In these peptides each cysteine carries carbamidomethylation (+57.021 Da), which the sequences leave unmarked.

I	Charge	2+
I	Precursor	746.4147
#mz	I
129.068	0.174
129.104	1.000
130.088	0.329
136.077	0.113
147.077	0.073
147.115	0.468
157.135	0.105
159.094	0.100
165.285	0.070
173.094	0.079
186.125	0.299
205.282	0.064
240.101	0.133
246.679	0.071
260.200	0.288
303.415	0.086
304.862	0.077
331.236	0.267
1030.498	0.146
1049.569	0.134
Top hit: no peptide assigned
Observed mass: 1490.815 Da

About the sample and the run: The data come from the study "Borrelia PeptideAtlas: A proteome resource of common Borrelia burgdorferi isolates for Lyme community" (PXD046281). Organism(s): Borreliella burgdorferi. Experimental condition: strain: B31; time: stationary phase; method: Q Exactive.